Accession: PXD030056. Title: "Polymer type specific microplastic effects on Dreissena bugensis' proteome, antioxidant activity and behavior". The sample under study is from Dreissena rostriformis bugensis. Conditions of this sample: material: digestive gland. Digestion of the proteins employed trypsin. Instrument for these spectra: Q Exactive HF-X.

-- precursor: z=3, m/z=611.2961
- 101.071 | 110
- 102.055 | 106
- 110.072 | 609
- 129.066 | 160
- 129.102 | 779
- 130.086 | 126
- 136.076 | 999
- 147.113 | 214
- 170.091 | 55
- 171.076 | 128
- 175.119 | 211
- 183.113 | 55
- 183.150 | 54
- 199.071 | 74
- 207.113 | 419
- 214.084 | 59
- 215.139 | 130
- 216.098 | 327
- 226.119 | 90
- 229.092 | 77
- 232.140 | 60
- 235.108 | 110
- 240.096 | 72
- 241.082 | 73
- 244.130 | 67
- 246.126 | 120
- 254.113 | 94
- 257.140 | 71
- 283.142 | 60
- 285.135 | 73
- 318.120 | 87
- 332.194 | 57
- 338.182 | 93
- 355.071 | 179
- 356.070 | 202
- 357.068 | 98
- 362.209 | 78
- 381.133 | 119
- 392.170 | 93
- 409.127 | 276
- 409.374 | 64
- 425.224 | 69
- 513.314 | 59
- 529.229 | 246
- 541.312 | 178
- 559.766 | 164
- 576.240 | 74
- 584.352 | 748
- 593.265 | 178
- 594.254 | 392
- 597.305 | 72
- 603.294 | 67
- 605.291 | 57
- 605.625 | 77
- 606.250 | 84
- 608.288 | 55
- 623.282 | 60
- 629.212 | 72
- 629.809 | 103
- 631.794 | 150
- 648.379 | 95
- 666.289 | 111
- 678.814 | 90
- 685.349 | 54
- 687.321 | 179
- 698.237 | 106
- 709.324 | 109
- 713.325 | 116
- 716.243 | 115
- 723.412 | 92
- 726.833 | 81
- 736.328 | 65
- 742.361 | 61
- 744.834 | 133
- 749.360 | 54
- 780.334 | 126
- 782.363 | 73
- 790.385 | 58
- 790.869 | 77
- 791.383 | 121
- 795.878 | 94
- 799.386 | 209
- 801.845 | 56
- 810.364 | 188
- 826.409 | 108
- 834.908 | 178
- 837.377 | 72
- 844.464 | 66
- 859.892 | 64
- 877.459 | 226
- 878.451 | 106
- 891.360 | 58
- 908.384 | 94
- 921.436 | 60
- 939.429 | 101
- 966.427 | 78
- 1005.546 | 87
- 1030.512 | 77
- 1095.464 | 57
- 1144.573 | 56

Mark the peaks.
y(1) +K 147.113, y(5) 648.379, y(7) +ND 877.459, y(8) +K 1005.546, y(11)^2 +SNY 685.349, y(12)^2 +N 742.361, y(13)^2 +N 799.386, y(14)^2 +A 834.908, b(2) +YA 235.108, y(1)-H2O 129.102, y(1)-NH3 130.086, y(13)-H2O^2 790.385, y(13)-NH3^2 790.869, y(14)-NH3^2 826.409, a(2) 207.113, p-H2O^3 605.291, p-NH3^3 605.625, imm Y 136.076

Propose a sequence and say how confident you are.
{"YANNSNYKNDTMIRK": "99%"}

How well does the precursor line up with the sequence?
Calculated m/z: 611.2967; error: -1.0 ppm.

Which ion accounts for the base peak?
Identity of m/z 136.076: imm Y - the immonium ion of tyrosine.

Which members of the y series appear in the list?
y1, y5, y7, y8, y11, y12, y13 and y14.